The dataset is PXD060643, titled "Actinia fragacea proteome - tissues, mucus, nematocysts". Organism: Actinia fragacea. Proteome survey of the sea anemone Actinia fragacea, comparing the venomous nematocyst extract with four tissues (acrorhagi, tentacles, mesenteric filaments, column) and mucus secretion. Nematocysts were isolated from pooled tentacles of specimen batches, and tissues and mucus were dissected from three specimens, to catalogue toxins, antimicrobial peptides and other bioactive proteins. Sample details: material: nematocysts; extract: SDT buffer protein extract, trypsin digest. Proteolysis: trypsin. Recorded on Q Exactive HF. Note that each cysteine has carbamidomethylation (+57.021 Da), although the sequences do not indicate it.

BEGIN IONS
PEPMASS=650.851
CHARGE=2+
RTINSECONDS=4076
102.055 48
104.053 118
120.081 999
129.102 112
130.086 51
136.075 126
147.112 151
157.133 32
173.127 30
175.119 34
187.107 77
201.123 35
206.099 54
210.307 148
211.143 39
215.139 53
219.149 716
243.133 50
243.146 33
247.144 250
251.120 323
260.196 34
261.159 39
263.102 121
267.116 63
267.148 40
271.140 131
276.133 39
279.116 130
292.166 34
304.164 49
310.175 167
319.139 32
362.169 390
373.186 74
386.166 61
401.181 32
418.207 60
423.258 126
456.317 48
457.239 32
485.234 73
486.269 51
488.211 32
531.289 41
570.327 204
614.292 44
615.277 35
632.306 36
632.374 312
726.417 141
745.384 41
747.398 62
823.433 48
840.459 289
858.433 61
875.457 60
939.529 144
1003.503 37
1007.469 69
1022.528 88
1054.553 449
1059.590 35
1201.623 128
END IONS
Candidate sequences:
1. VFDVNGVFLYK | confident, 99%
Elemental formula: C64H93N13O16
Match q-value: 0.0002
Order taken from the database: none
Assigned peaks: 120.08 imm F; 129.10 y1-H2O+; 130.09 y1-NH3+; 136.08 imm Y; 147.11 y1+; 219.15 a2+; 247.14 b2+; 261.16 internal FL; 263.10 internal FD; 271.14 internal VNG; 292.17 y2-H2O+; 304.16 internal GVF; 310.18 y2+; 362.17 b3+; 386.17 internal DVNG; 418.21 internal NGVF; 423.26 y3+; 570.33 y4+; 614.29 b6-H2O+; 615.28 b6-NH3+; 632.31 b6+; 726.42 y6+; 823.43 y7-NH3+; 840.46 y7+; 939.53 y8+; 1054.55 y9+; 1201.62 y10+